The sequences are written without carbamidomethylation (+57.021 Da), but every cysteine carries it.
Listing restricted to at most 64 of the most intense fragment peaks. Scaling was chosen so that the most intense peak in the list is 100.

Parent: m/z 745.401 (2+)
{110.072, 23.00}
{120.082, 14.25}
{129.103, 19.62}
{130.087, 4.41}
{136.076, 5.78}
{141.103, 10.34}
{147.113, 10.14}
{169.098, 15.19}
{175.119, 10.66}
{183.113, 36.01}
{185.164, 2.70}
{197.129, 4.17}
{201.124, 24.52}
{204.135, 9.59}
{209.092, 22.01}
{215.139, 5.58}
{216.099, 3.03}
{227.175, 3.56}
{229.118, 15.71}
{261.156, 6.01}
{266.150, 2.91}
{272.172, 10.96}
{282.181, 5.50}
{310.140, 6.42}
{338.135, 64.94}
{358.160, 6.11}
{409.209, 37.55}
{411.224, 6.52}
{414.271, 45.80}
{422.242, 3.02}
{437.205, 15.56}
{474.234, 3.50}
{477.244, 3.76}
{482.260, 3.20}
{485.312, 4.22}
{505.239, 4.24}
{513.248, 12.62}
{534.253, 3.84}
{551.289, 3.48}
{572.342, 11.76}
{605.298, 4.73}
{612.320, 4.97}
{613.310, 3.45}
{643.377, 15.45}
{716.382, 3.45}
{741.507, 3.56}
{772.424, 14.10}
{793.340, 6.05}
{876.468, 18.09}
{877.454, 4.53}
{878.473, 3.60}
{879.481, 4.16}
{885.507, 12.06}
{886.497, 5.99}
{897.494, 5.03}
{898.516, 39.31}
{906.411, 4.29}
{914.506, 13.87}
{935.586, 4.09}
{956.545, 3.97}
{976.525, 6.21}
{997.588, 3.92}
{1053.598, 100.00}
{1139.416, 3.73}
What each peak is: y_1 +K 147.113 | y_2 +G 204.135 | y_4 +PL 414.271 | y_5 +A 485.312 | y_6 +S 572.342 | y_7 +A 643.377 | y_8 +E 772.424 | y_9 +L 885.507 | y_10 +A 956.545 | y_11 +P 1053.598 | b_2 +(pyro)-QP 209.092 | b_3 +E 338.135 | b_4 +V 437.205 | b_5 +P 534.253 | b_6 +A 605.298 | y_1-H2O 129.103 | y_1-NH3 130.087 | a_3 310.140 | a_4 409.209 | PA-CO internal 141.103 | PA internal 169.098 | VP internal 197.129 | EV-CO internal 201.124 | EV internal 229.118 | PAL internal 282.181 | PALE internal 411.224 | PALEA internal 482.260
What it could be:
- (pyro)-QPEVPALEASAPLGK (prob. 99%)
Formula: C67H108N16O22
Backbone bonds with an ion: 12 of 14
Source protein: Putative monooxygenase p33MONOX (KIAA1191, Q96A73)
Residues: 5-19
Neutral mass: 1488.787 Da
Order not shown by the fragments: Q1-P2, P12-L13

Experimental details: Organism of origin: Homo sapiens. The sample: strain: HEK293T; material: cells; method: Q Exactive, data-dependent MS/MS. The sample was digested using trypsin. Peptide fragmentation: HCD.